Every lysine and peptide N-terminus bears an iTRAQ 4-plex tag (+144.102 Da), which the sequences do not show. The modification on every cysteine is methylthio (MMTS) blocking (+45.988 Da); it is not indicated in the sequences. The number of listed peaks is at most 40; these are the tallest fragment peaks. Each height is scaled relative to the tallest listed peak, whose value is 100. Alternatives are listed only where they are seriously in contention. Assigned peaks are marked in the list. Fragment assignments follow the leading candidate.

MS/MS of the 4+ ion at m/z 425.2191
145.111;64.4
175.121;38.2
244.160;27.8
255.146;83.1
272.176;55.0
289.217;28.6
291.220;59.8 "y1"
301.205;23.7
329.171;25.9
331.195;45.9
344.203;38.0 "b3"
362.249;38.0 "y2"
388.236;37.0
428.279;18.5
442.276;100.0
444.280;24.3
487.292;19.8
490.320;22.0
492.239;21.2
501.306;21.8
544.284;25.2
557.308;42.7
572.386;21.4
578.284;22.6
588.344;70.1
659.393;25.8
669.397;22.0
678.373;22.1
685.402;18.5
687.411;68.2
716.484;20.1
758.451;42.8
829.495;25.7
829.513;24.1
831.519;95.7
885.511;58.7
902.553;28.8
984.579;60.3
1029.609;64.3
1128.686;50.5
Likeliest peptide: AAGMSM(ox)IPTSTGAAK (35%); AAGM(ox)SMIPTSTGAAK (20%)
These differ only in where the modification sits.

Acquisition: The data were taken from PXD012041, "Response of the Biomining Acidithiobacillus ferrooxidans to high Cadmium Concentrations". Sample: Acidithiobacillus ferrooxidans ATCC 53993. Sample details: strain: ATCC 53993; material: cells; itraq mix: control (114), adapted to 100 mM CdSO4 (115), 60 min shock in 75 mM CdSO4 (116). The protease used was trypsin. Run on TripleTOF 5600.